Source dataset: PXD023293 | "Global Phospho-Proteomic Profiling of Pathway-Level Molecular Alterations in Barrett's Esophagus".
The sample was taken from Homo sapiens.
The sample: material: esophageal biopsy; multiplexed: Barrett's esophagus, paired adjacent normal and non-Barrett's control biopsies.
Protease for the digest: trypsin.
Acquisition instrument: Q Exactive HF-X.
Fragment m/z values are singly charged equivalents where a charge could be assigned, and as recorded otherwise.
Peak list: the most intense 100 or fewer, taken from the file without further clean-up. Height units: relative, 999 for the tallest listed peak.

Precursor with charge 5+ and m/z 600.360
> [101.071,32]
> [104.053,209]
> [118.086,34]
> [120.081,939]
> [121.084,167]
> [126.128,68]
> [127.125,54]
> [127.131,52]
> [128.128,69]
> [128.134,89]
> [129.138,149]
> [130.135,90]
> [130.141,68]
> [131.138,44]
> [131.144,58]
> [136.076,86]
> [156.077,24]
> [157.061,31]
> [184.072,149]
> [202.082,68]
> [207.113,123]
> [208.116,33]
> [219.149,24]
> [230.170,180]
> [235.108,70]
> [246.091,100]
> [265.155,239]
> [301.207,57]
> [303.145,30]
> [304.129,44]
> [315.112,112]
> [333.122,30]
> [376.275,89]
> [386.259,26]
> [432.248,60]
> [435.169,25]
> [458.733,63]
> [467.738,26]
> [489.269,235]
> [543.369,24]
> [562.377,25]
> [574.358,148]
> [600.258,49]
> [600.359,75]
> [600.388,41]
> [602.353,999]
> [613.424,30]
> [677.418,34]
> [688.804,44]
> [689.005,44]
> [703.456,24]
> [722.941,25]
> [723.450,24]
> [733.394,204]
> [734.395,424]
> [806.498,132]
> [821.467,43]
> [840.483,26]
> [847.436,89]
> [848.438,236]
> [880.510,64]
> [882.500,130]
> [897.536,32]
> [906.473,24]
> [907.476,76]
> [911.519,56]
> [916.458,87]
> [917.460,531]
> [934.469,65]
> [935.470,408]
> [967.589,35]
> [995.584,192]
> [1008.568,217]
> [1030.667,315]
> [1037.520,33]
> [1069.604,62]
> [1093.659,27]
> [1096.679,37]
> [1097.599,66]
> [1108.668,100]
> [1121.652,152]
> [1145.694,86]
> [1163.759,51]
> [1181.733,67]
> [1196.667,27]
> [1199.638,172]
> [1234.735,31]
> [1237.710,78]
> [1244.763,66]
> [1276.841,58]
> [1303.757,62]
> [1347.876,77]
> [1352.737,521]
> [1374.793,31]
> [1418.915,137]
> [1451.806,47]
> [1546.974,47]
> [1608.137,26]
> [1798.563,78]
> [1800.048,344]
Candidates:
1. (tmt)-RPEAAQLLEDVQAALK(tmt)PFSVK(tmt) 0.99
Chemical formula: C128[13C]12H232N31[15N]3O37
Intensity explained: 34%
Backbone bonds with an ion: 13 of 20
Protein match: Cysteine--tRNA ligase, cytoplasmic (CARS1, P49589)
Precursor neutral mass: 2996.764 Da
What each peak is: 376.275 y(1)+, 562.377 y(3)+, 806.498 y(5)+, 1163.759 y(6)+, 1276.841 y(7)+, 1347.876 y(8)+, 1418.915 y(9)+, 1546.974 y(10)+, 882.500 b(6)+, 995.584 b(7)+, 1108.668 b(8)+, 1237.710 b(9)+, 1352.737 b(10)+, 1451.806 b(11)+, 967.589 a(7)+, 600.359 precursor^5, 613.424 int(AALK(tmt)), 101.071 immonium Q, 120.081 immonium F, 230.170 tag ion, 126.128 reporter ion, 127.125 reporter ion, 127.131 reporter ion, 128.128 reporter ion, 128.134 reporter ion, 129.138 reporter ion, 130.135 reporter ion, 130.141 reporter ion, 131.138 reporter ion, 131.144 reporter ion, 121.084 immonium F M+1